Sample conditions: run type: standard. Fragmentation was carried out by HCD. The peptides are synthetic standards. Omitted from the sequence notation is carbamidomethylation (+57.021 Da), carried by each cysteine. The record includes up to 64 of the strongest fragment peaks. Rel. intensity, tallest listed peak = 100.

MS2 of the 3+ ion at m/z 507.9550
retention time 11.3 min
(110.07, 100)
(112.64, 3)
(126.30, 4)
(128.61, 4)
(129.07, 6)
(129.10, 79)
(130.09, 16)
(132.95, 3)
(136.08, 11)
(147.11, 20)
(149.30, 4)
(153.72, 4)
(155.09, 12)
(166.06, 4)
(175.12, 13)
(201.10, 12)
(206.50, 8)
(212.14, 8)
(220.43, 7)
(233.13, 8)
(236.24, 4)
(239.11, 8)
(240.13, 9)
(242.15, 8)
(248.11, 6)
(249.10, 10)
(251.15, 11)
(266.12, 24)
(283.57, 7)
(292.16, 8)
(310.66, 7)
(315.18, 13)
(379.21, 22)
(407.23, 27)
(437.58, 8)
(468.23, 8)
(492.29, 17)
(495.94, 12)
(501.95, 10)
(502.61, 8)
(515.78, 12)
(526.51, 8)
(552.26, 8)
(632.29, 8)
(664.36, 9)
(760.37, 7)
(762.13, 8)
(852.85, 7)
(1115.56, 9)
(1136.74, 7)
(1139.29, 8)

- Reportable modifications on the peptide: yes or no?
  No.

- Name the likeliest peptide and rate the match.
  HQIIHTKEKPYK (confidence 99%)

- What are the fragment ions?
  immonium H (110.07), y1-H2O (129.10), y1-NH3 (130.09), immonium Y (136.08), y1 (147.11), HT internal (239.11), QI internal (242.15), b2-NH3 (249.10), IH internal (251.15), b2 (266.12), y2-H2O (292.16), b5 2+ (315.18), b3 (379.21), y3 (407.23), b4 (492.29), precursor-H2O 3+ (501.95), y8 2+ (515.78), y5 (664.36)

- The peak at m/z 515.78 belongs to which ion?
  m/z 515.78 is due to y8 2+, that is, the last 8 residues (HTKEKPYK), charge 2+.